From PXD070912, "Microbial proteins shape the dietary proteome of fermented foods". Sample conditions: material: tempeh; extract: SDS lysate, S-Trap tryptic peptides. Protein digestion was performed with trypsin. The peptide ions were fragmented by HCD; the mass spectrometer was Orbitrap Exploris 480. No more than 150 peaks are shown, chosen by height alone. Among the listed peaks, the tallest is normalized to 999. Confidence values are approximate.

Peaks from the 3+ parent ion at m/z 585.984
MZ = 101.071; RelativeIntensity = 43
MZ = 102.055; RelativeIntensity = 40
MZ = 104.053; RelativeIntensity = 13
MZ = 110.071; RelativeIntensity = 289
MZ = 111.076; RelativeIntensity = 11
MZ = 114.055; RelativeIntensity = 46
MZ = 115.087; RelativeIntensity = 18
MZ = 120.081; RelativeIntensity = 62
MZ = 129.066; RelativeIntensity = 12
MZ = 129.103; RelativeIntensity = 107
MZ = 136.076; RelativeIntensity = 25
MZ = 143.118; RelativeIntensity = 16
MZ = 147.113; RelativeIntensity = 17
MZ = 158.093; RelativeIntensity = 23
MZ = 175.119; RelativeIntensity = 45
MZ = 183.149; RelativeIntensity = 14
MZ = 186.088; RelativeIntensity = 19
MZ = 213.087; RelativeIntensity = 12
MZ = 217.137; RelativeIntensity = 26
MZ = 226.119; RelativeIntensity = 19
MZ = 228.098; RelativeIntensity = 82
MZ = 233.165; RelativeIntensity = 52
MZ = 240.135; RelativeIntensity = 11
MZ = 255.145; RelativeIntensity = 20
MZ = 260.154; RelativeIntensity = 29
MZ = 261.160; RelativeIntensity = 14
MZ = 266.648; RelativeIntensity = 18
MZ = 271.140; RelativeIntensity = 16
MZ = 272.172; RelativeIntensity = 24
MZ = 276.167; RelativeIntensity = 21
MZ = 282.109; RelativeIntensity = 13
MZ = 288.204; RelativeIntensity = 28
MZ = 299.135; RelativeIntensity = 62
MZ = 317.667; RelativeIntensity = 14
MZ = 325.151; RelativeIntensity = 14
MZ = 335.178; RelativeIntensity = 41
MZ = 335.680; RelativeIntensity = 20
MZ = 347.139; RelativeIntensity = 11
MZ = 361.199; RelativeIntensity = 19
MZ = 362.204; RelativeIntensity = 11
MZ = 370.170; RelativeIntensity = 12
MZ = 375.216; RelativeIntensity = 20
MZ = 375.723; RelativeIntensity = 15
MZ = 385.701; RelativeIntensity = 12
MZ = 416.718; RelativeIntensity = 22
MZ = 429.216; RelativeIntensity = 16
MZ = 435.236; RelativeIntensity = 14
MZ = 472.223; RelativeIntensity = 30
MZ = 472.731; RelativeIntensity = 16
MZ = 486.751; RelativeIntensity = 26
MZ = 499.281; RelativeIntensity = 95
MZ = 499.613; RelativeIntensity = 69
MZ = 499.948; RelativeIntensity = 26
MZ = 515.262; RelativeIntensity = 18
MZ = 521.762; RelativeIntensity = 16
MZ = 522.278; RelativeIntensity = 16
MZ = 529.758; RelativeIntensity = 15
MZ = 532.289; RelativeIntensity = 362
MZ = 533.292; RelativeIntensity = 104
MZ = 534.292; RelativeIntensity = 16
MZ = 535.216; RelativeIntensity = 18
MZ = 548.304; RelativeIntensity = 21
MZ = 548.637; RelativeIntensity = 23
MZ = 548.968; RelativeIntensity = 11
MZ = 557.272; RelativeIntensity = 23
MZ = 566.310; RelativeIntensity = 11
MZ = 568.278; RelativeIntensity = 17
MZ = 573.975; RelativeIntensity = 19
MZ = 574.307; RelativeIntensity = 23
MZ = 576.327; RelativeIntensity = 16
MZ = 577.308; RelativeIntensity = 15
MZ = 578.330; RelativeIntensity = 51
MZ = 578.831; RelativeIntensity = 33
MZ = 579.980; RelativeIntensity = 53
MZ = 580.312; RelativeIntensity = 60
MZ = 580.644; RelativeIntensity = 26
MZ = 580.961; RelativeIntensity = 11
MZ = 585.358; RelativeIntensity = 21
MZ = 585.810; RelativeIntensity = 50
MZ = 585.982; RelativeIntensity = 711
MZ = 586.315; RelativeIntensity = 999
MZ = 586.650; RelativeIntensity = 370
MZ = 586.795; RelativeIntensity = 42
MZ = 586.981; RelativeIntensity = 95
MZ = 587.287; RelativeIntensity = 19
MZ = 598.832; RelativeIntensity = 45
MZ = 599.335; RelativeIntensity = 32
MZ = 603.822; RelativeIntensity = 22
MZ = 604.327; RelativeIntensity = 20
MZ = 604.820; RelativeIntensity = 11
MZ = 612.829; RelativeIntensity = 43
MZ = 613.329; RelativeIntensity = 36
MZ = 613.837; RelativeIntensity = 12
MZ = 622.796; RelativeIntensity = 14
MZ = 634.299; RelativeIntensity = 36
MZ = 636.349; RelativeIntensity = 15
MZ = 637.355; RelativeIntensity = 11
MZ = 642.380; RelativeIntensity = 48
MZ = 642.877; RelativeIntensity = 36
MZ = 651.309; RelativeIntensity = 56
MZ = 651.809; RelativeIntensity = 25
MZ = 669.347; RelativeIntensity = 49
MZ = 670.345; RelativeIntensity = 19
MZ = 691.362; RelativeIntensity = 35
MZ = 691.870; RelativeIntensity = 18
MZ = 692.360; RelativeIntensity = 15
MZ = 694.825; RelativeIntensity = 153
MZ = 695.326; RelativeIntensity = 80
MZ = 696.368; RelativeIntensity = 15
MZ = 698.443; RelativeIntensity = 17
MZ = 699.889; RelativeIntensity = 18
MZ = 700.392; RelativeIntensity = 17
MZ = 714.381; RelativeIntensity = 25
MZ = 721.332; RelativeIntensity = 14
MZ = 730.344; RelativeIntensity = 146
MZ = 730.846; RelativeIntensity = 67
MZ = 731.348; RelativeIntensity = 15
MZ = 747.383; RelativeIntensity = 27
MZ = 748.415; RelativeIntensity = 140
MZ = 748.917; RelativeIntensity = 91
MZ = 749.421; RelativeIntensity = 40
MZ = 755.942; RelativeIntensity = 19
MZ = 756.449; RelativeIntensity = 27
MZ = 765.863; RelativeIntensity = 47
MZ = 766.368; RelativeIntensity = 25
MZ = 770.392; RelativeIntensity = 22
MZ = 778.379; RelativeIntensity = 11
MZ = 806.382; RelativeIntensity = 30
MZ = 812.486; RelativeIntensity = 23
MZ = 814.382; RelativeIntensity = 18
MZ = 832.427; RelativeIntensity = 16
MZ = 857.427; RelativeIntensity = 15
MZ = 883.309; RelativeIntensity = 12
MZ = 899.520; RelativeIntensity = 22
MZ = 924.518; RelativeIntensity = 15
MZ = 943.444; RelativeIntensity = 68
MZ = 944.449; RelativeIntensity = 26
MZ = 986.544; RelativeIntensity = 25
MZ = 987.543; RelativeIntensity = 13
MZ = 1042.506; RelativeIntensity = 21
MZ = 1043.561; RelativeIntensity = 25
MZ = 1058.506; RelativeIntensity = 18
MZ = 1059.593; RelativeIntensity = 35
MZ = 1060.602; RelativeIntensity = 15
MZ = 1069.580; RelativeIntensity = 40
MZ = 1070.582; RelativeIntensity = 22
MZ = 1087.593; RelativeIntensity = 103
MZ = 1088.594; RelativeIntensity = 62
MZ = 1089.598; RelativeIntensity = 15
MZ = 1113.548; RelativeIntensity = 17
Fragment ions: 175.119 y1; 272.172 y2; 435.236 y3; 532.289 y4; 266.648 y4^2; 669.347 y5; 335.178 y5^2; 770.392 y6; 385.701 y6^2; 857.427 y7; 429.216 y7^2; 472.731 y8^2; 1058.506 y10; 529.758 y10^2; 691.362 y13^2; 375.216 b3; 698.443 b6; 812.486 b8; 899.520 b9; 986.544 b10; 1087.593 b11; 612.829 b12^2; 158.093 y1-NH3; 255.145 y2-NH3; 515.262 y4-NH3; 1069.580 b11-H2O; 603.822 b12-H2O^2; 1059.593 a11; 579.980 p-H2O^3; 585.982 p^3; 110.071 H immonium; 120.081 F immonium; 136.076 Y immonium; 111.076 H immonium+i; 335.680 y5^2+i; 533.292 y4+i; 534.292 y4+2i; 580.312 p-H2O^3+i; 580.644 p-H2O^3+2i; 586.315 p^3+i; 586.650 p^3+2i; 586.981 p^3+3i; 604.327 b12-H2O^2+i; 613.329 b12^2+i; 613.837 b12^2+2i; 670.345 y5+i; 691.870 y13^2+i; 987.543 b10+i; 1060.602 a11+i; 1070.582 b11-H2O+i; 1088.594 b11+i; 1089.598 b11+2i
Peptide call: FARPILGGSSTHPYPR
ID confidence: confident
Molecular formula: C80H122N24O21
Calculated mass: 1754.9216 Da
Share of listed intensity explained: 57%
Bond coverage: 10 of 15
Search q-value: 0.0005
Neutral mass: 1754.930 Da
Peptide ends: one end was not made by the enzyme